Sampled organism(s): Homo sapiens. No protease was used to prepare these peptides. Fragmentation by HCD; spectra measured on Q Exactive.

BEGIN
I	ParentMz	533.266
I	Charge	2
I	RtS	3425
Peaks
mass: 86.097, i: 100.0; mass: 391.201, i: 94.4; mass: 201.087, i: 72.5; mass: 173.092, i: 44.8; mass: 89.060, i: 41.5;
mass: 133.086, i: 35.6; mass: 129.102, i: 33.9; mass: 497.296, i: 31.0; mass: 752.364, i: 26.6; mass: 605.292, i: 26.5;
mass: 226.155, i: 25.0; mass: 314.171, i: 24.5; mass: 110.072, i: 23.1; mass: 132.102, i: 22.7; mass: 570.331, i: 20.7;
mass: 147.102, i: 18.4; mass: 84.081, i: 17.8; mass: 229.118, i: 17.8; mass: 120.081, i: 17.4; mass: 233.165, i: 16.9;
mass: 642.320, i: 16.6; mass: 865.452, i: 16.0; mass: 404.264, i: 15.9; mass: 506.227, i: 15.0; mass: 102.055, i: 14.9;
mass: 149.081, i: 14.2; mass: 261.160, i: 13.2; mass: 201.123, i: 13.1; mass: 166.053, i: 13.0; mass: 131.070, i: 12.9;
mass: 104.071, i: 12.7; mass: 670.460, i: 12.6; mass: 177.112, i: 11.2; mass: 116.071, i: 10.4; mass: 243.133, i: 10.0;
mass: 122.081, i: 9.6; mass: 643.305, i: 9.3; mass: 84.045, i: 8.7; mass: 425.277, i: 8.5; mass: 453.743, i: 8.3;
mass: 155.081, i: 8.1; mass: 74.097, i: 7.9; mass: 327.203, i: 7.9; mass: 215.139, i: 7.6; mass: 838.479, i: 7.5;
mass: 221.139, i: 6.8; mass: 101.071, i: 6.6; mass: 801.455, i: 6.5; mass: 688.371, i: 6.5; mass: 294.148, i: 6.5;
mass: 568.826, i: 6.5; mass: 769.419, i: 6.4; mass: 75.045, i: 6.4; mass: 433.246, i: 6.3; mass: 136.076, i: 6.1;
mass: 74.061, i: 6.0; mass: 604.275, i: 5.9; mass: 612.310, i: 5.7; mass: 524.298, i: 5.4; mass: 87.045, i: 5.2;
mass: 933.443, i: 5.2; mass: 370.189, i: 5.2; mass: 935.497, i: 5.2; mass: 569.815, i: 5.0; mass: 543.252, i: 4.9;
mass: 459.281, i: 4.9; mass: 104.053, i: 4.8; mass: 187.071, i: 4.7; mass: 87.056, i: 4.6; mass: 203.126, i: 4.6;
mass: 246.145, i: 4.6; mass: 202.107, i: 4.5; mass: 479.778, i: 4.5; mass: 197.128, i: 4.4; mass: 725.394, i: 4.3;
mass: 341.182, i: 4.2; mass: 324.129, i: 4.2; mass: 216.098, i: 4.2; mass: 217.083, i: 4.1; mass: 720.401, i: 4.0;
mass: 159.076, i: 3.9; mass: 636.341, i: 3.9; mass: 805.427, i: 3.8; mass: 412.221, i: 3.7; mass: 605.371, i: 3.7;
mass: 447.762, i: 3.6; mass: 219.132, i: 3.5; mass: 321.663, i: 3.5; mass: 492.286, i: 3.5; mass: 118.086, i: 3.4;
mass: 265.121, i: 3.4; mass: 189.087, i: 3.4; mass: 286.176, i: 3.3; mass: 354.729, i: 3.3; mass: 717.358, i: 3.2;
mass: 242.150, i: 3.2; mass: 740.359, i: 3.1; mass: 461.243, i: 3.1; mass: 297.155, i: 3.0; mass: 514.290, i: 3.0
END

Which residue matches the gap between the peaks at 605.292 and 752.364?
Gap 147.072: phenylalanine (F), residue mass 147.068.

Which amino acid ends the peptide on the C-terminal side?
M, that is, methionine.

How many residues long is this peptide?
9 residues long.

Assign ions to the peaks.
86.097 → immonium L/I
391.201 → y3
201.087 → b2
173.092 → a2
752.364 → y6
605.292 → y5
314.171 → b3
84.081 → immonium K-NH3
120.081 → immonium F
865.452 → y7
506.227 → y4
102.055 → immonium E
166.053 → y1
84.045 → immonium E-H2O
327.203 → y3-CH4SO
801.455 → y7-CH4SO
294.148 → y2
433.246 → a4
104.053 → immonium M
341.182 → int(DPK)
286.176 → a3
461.243 → b4

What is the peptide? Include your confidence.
{"AELFVDPKM(+15.99)": "99%"}

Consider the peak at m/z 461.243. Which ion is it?
The m/z 461.243 peak is b4, meaning the first 4 residues (AELF), charge 1+.